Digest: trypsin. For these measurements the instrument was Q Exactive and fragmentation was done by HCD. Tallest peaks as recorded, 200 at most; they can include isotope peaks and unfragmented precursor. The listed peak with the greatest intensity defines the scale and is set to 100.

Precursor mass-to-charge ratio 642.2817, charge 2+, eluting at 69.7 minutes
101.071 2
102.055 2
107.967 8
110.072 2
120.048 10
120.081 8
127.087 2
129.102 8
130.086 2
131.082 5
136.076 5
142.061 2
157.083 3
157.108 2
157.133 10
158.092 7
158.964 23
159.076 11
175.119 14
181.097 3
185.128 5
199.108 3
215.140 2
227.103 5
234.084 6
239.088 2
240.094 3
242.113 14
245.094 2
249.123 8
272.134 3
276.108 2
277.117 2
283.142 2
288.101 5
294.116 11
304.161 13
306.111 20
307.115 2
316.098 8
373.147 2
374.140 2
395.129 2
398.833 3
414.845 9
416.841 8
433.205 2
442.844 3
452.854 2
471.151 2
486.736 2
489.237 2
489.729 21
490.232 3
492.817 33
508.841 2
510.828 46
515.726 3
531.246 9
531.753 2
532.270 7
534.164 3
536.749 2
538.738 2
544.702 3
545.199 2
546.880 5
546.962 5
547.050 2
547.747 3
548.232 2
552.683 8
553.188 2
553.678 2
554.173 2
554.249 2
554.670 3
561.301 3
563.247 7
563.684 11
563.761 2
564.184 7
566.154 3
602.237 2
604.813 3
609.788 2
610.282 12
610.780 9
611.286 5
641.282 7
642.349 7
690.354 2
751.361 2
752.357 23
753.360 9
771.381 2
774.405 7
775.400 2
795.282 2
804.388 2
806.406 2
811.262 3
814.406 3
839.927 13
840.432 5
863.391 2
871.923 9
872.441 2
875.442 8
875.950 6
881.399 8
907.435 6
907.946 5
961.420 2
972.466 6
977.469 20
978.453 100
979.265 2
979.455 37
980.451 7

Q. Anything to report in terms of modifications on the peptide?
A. Yes. Modification(s): oxidation on M3 and deamidation on Q9.

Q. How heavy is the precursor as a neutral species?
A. (m/z − 1.00728) × 2 = 1282.549 Da.

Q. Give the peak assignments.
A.
| m/z | ion |
|---|---|
| 175.119 | y(1) |
| 304.161 | y(2) |
| 433.205 | y(3) |
| 532.270 | y(4) |
| 752.357 | y(6) |
| 881.399 | y(7) |
| 978.453 | y(8) |
| 489.729 | y(8)^2+ |
| 563.247 | y(9)^2+ |
| 159.076 | b(2) |
| 306.111 | b(3) |
| 157.108 | y(1)-18 |
| 158.092 | y(1)-17 |
| 863.391 | y(7)-18 |
| 961.420 | y(8)-17 |
| 531.246 | y(9)-64^2+ |
| 242.113 | b(3)-64 |
| 288.101 | b(3)-18 |
| 131.082 | a(2) |
| 610.282 | prec-64^2+ |
| 374.140 | internal-M(ox)PE |
| 102.055 | imm(E) |
| 136.076 | imm(Y) |
| 307.115 | b(3) iso1 |
| 490.232 | y(8)^2+ iso1 |
| 610.780 | prec-64^2+ iso1 |
| 611.286 | prec-64^2+ iso2 |
| 753.360 | y(6) iso1 |
| 979.455 | y(8) iso1 |
| 980.451 | y(8) iso2 |

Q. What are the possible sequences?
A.
1. SAM(ox)PEGYVQ(deam)ER	99%

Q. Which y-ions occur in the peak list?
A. y1, y2, y3, y4, y6, y7, y8 and y9.

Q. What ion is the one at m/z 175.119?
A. At m/z 175.119: y(1), corresponding to the last residue (R), charge 1+.

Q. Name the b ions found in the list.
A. b2 and b3.